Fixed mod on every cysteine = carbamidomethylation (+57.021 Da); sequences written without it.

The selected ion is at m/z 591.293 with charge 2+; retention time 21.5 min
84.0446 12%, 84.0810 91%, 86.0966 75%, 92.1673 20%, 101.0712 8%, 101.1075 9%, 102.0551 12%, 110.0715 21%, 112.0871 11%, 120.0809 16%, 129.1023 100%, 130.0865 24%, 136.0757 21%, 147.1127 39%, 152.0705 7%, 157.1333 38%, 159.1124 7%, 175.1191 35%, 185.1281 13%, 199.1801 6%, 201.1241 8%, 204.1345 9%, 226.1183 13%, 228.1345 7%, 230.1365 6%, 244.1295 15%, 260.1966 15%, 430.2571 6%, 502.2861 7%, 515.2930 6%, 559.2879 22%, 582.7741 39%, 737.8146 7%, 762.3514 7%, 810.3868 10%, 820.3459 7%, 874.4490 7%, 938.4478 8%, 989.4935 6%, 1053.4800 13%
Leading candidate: KDIEESSM[+15.9949]VK (0.90)
Modifications: oxidation on M8
Monoisotopic mass: 1180.5646 Da
Share of listed intensity explained: 61%
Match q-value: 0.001
Protein's organism: Mus musculus
Order not fixed by the main ion series: I3-V9
Peak labels:
84.0446 12% <E-H2O immonium>, 84.0810 91% <K-NH3 immonium>, 86.0966 75% <L/I immonium>, 92.1673 20% <unknown>, 101.0712 8% <unknown>, 101.1075 9% <a1>, 102.0551 12% <E immonium>, 110.0715 21% <unknown>, 112.0871 11% <unknown>, 120.0809 16% <unknown>, 129.1023 100% <y1-H2O>, 130.0865 24% <y1-NH3>, 136.0757 21% <unknown>, 147.1127 39% <y1>, 152.0705 7% <unknown>, 157.1333 38% <unknown>, 159.1124 7% <unknown>, 175.1191 35% <unknown>, 185.1281 13% <unknown>, 199.1801 6% <unknown>, 201.1241 8% <unknown>, 204.1345 9% <unknown>, 226.1183 13% <b2-H2O>, 228.1345 7% <unknown>, 230.1365 6% <unknown>, 244.1295 15% <b2>, 260.1966 15% <unknown>, 430.2571 6% <unknown>, 502.2861 7% <unknown>, 515.2930 6% <unknown>, 559.2879 22% <p-CH4SO++>, 582.7741 39% <p-NH3++>, 737.8146 7% <unknown>, 762.3514 7% <unknown>, 810.3868 10% <unknown>, 820.3459 7% <unknown>, 874.4490 7% <y8-CH4SO>, 938.4478 8% <y8>, 989.4935 6% <unknown>, 1053.4800 13% <y9>

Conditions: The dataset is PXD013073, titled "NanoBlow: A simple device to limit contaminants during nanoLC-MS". The specimen is from Mus musculus. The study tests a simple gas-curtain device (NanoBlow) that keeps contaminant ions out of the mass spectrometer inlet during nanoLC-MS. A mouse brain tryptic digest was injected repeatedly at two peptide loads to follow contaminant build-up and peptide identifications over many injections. Digested with trypsin. The fragmentation method was HCD, and the measurements were made on Q Exactive.